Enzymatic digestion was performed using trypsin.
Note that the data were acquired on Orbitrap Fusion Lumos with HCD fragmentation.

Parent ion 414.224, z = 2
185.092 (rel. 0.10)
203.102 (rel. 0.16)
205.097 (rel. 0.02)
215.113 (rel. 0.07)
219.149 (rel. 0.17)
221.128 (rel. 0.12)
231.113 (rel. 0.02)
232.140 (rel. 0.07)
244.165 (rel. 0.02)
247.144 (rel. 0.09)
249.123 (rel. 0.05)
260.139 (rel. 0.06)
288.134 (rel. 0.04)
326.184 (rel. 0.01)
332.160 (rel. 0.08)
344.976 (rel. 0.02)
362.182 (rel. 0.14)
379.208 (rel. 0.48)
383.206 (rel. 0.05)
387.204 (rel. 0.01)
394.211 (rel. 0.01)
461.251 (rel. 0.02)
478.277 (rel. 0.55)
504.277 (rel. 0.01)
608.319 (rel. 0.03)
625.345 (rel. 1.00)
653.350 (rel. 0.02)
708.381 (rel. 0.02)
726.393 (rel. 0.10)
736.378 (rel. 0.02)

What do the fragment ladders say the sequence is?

Precursor: m/z 414.224; charge: 2+; neutral mass: 826.433 Da.

Stepping through the y ions from the C-terminus, beginning from water plus a proton (19.018):
y2 232.140: +213.122 = a gap that fits G + R, or N + V (order open)
y3 379.208: +147.068 = F
y4 478.277: +99.069 = V
y5 625.345: +147.068 = F
y6 726.393: +101.048 = T
End of the y ladder to MH+: 101.05 = T

Sequence with mass gaps: TTFVF[213.122 Da].

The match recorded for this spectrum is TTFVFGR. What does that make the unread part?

GR weighs 213.123, for the gap of 213.122.
Peptide mass: 826.434 Da (calculated).

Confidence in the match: almost certain
Peaks accounted for: b2-H2O (185.092), b2 (203.102), FG internal (205.097), y2-NH3 (215.113), FV-CO internal (219.149), TF-CO internal (221.128), TF-H2O internal (231.113), y2 (232.140), FV internal (247.144), TF internal (249.123), b3-H2O (332.160), y3-NH3 (362.182), y3 (379.208), FVF internal (394.211), y4-NH3 (461.251), y4 (478.277), y5-NH3 (608.319), y5 (625.345), y6-H2O (708.381), y6 (726.393)